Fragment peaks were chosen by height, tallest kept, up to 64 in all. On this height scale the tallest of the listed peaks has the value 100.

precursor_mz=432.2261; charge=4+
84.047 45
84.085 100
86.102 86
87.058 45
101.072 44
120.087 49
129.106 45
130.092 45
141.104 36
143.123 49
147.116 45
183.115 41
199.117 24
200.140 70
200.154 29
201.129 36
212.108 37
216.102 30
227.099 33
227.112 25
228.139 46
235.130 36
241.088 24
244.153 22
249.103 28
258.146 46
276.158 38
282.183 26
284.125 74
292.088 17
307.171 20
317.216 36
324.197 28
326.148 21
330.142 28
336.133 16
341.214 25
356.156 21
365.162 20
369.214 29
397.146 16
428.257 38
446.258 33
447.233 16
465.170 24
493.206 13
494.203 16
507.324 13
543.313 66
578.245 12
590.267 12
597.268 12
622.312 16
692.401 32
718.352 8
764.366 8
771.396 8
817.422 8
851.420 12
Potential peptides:
- NLISQSTNPNNPEGLK: strong, 90%
Modifications: none | Error: +3.5 ppm | Observed mass: 1724.875 Da | Order not shown by the fragments: N1-I3, Q5-P9, G14-K16
Fragment assignments:
* 101.072 = Q immonium
* 200.140 = a2
* 317.216 = y3
* 324.197 = b3-NH3
* 341.214 = b3
* 428.257 = b4
* 446.258 = y4
* 543.313 = y5
* 771.396 = y7
* 851.420 = y8-NH3

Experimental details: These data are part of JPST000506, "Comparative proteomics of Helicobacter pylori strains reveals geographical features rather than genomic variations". Experimental condition: organism: Helicobacter pylori. Cleavage enzyme: trypsin.